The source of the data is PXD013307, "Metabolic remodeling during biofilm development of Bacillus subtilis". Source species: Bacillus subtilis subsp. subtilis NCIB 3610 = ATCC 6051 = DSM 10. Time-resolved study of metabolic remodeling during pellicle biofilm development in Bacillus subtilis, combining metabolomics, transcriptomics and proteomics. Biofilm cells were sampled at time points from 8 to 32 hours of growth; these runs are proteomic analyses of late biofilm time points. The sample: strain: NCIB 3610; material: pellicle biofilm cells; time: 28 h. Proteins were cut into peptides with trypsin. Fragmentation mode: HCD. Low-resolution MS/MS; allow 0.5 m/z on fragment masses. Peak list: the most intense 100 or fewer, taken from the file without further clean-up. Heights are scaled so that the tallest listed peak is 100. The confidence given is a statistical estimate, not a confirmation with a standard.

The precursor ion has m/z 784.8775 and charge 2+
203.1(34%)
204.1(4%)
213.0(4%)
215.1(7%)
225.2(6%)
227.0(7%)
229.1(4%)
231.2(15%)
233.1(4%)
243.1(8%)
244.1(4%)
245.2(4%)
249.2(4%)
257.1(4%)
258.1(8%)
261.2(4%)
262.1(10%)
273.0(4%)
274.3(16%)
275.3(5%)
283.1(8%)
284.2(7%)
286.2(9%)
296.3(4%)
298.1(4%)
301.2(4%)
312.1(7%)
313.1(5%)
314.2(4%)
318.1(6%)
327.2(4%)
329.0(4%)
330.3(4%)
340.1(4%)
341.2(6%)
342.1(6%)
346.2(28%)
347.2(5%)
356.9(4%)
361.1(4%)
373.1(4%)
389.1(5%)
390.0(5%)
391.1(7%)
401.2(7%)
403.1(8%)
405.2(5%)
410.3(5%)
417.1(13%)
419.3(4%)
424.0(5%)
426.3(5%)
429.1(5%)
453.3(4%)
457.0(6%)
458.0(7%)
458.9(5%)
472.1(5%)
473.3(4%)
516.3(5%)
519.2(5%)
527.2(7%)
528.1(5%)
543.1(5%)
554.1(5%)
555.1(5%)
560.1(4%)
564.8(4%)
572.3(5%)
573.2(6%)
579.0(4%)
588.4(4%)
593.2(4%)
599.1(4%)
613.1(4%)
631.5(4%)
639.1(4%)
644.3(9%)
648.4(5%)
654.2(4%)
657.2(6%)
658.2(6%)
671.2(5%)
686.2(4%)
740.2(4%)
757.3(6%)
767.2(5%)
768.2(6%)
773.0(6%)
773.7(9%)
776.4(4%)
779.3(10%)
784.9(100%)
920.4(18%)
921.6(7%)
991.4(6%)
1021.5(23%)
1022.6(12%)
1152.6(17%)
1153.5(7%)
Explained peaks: y2 +VR at 274.3 | y3 +E at 403.1 | y4 +I at 516.3 | y5 +Q at 644.3 | y7 +FE at 920.4 | y8 +T at 1021.5 | y9 +M at 1152.6 | b2 +MV at 231.2 | b3 +D at 346.2 | b4 +A at 417.1 | a2 at 203.1 | a3 at 318.1 | y8 M+1 at 1022.6 | y9 M+1 at 1153.5
Interpretation: MVDAMTFEQIEVR (confidence 0.99)
Mods: none; Elemental formula: C67H109N17O22S2; Calculated monoisotopic mass: 1567.7375 Da; Share of listed intensity explained: 28%; Cleavages seen: 9 of 12; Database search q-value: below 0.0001; Source protein: NAD kinase 2 (nadK2, O34934); Protein positions: 93-105; Species: Bacillus subtilis